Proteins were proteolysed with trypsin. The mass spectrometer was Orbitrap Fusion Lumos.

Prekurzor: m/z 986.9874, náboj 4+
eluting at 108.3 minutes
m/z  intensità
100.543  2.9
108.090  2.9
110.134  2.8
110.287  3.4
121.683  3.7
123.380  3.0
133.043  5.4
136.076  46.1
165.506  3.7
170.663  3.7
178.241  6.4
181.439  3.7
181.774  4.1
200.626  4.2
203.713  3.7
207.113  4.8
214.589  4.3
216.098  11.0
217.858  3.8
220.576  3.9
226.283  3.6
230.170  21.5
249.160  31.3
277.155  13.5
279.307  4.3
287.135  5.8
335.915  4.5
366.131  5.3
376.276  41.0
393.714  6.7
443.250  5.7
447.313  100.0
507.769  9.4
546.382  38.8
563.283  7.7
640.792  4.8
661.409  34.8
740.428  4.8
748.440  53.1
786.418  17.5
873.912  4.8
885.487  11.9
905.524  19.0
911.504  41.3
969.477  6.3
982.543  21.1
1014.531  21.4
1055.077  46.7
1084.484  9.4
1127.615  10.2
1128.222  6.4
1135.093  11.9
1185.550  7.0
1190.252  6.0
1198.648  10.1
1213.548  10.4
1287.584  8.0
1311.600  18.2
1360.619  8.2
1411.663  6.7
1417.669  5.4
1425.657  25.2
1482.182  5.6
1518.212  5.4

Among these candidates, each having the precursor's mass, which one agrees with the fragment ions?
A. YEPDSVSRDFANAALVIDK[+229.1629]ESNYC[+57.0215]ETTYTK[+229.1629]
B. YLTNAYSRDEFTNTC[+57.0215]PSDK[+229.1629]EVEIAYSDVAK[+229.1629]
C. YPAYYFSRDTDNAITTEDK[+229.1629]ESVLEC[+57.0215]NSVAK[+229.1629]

B
b and y ions with a match: 1 for A, 18 for B and 4 for C.

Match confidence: 0.99
Identified fragments: {"133.04": "immonium C(cam)", "136.08": "immonium Y", "216.10": "int TN", "230.17": "intact tag", "249.16": "a2", "277.16": "b2", "287.14": "int TNA", "366.13": "int YSD", "376.28": "y1", "447.31": "y2", "546.38": "y3", "563.28": "b5", "661.41": "y4", "748.44": "y5", "786.42": "int PSDK[+229.1629]E", "885.49": "int PSDK[+229.1629]EV", "905.52": "y12^2", "911.50": "y6", "969.48": "b8", "982.54": "y7", "1055.08": "y15^2", "1128.22": "y25^3", "1135.09": "y16^2", "1185.55": "a10", "1213.55": "b10", "1311.60": "b20^2", "1360.62": "b11", "1425.66": "b22^2"}